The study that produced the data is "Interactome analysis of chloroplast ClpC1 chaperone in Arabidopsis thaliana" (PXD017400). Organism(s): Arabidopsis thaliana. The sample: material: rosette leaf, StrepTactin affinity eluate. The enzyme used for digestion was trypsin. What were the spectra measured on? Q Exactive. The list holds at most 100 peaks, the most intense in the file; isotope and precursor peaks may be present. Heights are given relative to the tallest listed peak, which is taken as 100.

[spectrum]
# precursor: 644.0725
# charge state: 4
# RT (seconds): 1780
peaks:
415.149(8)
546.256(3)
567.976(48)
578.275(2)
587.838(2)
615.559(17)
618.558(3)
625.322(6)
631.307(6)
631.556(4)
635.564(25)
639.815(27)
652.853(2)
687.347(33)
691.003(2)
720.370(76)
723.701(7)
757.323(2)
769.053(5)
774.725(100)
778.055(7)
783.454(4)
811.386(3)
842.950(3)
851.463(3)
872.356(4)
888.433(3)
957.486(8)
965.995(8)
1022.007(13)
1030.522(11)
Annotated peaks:
567.976	y14^3+
587.838	y9^2+
615.559	y21^4+
625.322	y16^3+
639.815	precursor-NH3^4+
687.347	y18^3+
720.370	y19^3+
757.323	b7
774.725	y20^3+
783.454	y6-NH3
842.950	y14-NH3^2+
851.463	y14^2+
872.356	b8
957.486	y17-NH3^2+
965.995	y17^2+
1022.007	y18-NH3^2+
1030.522	y18^2+
Suggested sequence: NHYVEGGDAGNRENFINELIRR
ID confidence: 0.90
Other candidates: none
Precursor mass error: +3.0 ppm | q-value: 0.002 | Protein: Large ribosomal subunit protein uL30y (RPL7B, P60040) | Taxon: Arabidopsis thaliana